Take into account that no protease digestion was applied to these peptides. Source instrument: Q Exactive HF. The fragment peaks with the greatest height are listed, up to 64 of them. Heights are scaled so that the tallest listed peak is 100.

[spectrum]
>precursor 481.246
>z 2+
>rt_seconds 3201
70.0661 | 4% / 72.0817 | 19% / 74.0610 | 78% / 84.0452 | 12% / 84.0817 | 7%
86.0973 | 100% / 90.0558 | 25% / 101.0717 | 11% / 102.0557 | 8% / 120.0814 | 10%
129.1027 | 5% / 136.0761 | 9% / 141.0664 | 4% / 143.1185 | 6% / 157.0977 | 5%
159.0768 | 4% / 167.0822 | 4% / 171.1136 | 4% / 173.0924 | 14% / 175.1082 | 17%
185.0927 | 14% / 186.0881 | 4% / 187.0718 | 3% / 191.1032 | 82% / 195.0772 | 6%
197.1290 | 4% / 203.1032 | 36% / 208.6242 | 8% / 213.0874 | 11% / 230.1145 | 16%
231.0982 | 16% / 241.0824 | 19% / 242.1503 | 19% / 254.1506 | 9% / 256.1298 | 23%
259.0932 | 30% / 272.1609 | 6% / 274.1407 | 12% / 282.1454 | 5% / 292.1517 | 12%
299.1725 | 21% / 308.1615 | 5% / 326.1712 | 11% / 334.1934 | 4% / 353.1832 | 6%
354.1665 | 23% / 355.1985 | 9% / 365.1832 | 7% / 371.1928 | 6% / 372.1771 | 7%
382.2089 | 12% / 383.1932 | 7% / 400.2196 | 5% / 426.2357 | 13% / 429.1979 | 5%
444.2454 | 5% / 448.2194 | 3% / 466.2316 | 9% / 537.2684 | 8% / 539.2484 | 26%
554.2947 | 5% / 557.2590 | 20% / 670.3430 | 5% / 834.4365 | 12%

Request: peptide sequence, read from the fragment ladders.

Precursor: m/z 481.246; charge: 2+; neutral mass: 960.477 Da.

For the y series, read from the C-terminus and start from water plus a proton (19.018):
y1 90.0558: +71.0380 = A
y2 191.1032: +101.0474 = T
y3 292.1517: +101.0485 = T
Taking the last y ion from MH+ leaves 669.33 = a gap of unknown composition

b ions in order from the N-terminus, measured from a proton (1.007):
b2 259.0932: +258.0859 = perhaps E + E
b3 372.1771: +113.0839 = L/I
b5 557.2590: +185.0819 = possibly A + N, or G + Q (order not shown)
b6 670.3430: +113.0840 = L/I
Subtracting water and the last b ion from MH+: 273.13 = possibly S + W (order not shown)

Together the steps give {258.0859}L{185.0819}LTTA, with each open stretch written as its mass. L is written for L/I.

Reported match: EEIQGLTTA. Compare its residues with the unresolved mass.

258.0859 Da is EE, whose residues add up to 258.085.
185.0819 Da is QG, whose residues add up to 185.080.
Whole peptide: calculated 960.476 Da, measured 960.477.

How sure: 0.99
Matched peaks: immonium L/I 86.10, y2 191.10, immonium T 74.06, internal TT 203.10, b2 259.09, b5-H2O 539.25, y1 90.06, b3-H2O 354.17, internal IQG 299.17, b5 557.26, b2-H2O 241.08, internal IQ 242.15, internal TT-CO 175.11, a2 231.10, internal TT-H2O 185.09, y2-H2O 173.09, y3 292.15, y3-H2O 274.14, immonium E-H2O 84.05, immonium Q 101.07, internal GLT-H2O 254.15, a1 102.06, b3 372.18, internal EIQ 371.19, internal EIQ-H2O 353.18, internal GL-CO 143.12, internal GLT 272.16, internal QGLT 400.22, b6 670.34, y5-H2O 444.25, internal GL 171.11, internal QG 186.09